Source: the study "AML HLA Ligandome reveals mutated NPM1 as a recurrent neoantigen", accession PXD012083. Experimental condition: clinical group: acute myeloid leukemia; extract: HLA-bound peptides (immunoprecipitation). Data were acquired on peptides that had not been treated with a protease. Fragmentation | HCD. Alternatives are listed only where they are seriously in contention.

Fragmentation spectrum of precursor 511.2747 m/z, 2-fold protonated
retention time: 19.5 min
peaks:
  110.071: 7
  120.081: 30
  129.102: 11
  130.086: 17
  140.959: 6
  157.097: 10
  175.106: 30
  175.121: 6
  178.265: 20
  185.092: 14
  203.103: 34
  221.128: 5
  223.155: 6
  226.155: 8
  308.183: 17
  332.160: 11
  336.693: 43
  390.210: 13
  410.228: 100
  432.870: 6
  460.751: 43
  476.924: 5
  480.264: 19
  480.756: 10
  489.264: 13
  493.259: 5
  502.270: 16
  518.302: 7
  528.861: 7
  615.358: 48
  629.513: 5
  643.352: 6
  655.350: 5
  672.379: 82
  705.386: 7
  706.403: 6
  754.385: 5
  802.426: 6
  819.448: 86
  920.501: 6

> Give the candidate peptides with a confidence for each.
TTFGPKSQR
Posterior probability: 99%

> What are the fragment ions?
y7^2 = 410.228 | y7 = 819.448 | y6 = 672.379 | y5 = 615.358 | y8^2 = 460.751 | y6^2 = 336.693 | b2 = 203.103 | Imm-F = 120.081 | a2 = 175.106 | y5^2 = 308.183 | prec-H2O^2 = 502.270 | b2-H2O = 185.092 | y3 = 390.210 | b3-H2O = 332.160 | int. PK = 226.155 | y4 = 518.302 | y1 = 175.121 | y7-NH3 = 802.426 | y8 = 920.501 | y6-NH3 = 655.350

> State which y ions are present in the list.
y1, y3, y4, y5, y6, y7 and y8.

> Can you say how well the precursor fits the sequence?
The calculated m/z is 511.2749, so the error is -0.4 ppm.

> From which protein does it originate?
Nucleolar GTP-binding protein 2 (GNL2, Q13823), residues 142 to 150.